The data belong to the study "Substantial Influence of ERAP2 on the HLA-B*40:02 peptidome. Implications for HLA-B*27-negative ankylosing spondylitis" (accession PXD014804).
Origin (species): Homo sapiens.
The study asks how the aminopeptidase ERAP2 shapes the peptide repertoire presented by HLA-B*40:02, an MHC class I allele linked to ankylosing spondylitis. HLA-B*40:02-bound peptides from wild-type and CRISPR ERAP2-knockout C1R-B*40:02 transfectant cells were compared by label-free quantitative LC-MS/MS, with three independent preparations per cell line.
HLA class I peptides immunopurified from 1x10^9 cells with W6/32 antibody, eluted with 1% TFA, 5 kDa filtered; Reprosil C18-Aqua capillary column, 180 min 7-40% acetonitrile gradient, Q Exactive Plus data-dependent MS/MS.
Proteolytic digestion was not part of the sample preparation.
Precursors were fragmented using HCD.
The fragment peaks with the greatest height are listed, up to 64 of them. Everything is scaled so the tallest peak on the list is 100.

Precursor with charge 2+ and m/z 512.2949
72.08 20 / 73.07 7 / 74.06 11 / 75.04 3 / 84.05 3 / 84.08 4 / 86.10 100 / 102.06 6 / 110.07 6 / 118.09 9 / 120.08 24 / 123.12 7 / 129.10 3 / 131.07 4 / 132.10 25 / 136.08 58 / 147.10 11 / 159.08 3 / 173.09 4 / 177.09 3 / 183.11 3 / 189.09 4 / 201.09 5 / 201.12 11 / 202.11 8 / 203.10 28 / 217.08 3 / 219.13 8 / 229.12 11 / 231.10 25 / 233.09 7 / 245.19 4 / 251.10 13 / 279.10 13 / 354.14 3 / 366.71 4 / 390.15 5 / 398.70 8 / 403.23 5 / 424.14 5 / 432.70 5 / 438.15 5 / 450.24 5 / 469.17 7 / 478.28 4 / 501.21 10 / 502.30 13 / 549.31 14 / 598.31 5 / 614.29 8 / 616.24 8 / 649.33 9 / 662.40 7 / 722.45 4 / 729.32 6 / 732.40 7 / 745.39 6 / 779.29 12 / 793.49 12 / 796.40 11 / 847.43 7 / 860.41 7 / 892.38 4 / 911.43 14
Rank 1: TEAGALHVLL - fairly high
PTMs: none
Molecular formula: C46H78N12O14
Theoretical neutral mass: 1022.5760 Da
Mass error: -0.8 ppm
Matched intensity: 36%
Backbone bonds with an ion: 4 of 9
Organism: Homo sapiens
Precursor neutral mass: 1022.575 Da
Fragment assignments: 86.10 -> L/I immonium | 203.10 -> a2 | 132.10 -> y1 | 231.10 -> b2 | 72.08 -> V immonium | 793.49 -> y8 | 74.06 -> a1 | 110.07 -> H immonium | 102.06 -> E immonium | 245.19 -> y2 | 722.45 -> y7 | 84.05 -> E-H2O immonium